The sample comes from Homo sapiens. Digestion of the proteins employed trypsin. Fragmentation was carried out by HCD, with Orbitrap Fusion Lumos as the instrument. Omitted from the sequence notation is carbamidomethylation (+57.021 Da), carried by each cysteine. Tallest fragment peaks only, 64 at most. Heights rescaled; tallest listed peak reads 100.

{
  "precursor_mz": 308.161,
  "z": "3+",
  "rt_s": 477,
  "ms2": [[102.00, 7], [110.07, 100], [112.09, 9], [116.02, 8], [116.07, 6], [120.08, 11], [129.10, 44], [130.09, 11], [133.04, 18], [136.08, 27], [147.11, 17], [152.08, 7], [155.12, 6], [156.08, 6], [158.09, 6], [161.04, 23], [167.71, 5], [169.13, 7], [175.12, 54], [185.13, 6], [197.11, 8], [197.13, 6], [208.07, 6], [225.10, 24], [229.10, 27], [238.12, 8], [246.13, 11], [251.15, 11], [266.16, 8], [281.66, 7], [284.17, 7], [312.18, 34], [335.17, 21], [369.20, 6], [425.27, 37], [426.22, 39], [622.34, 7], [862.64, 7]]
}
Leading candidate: CISHLHR (95%)
Explained intensity: 49%
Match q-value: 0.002
From protein: Scaffold attachment factor B2 (SAFB2, Q14151)
Protein's organism: Homo sapiens
Neutral mass: 921.461 Da
Explained peaks: 110.07 = Imm-H, 112.09 = Imm-R-NH3, 133.04 = a1, 158.09 = y1-NH3, 175.12 = y1, 197.11 = SH-CO internal, 225.10 = SH internal, 246.13 = a2, 251.15 = HL internal, 281.66 = y4 2+, 312.18 = y2, 425.27 = y3